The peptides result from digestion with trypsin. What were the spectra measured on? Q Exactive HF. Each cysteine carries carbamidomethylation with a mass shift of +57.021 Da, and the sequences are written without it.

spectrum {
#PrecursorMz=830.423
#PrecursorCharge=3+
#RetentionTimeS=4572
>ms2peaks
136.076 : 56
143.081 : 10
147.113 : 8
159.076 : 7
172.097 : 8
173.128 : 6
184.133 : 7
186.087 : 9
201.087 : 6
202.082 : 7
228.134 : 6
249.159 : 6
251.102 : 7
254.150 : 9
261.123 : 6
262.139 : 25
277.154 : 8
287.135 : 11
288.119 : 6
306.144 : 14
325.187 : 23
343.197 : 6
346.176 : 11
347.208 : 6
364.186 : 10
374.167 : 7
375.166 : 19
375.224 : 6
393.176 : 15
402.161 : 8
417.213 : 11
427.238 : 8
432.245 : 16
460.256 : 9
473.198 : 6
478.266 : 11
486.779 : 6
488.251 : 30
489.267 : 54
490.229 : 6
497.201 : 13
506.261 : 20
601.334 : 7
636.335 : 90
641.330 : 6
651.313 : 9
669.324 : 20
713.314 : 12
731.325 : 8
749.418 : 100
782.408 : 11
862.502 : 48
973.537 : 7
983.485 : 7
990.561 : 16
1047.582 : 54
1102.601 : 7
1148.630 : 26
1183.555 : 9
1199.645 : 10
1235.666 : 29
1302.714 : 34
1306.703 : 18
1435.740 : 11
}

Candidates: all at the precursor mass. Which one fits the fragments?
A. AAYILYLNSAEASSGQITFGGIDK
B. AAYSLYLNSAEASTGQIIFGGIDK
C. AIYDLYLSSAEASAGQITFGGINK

Answer: B

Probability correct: 0.99
Ion assignments: 749.418 is y7, 636.335 is y6, 136.076 is imm Y, 1047.582 is y10, 489.267 is y5, 862.502 is y8, 488.251 is b5-H2O, 1235.666 is y12, 1148.630 is y11, 262.139 is y2, 506.261 is b5, 669.324 is b6, 375.166 is b4-H2O, 1306.703 is y13, 990.561 is y9, 432.245 is y4, 393.176 is b4, 306.144 is b3, 346.176 is int YSL-H2O, 478.266 is a5, 287.135 is int TGQ, 1435.740 is y14, 782.408 is b7, 143.081 is b2, 364.186 is int YSL, 651.313 is b6-H2O, 186.087 is int GQ, 1183.555 is b11, 402.161 is int NSAE, 147.113 is y1, 277.154 is int LY, 983.485 is b9, 159.076 is int SA, 251.102 is int YS, 202.082 is int NS, 374.167 is int STGQ, 973.537 is y9-NH3, 486.779 is y9-H2O++, 375.224 is y3, 201.087 is int AE, 288.119 is int SAE, 228.134 is int LN, 249.159 is int LY-CO, 641.330 is a6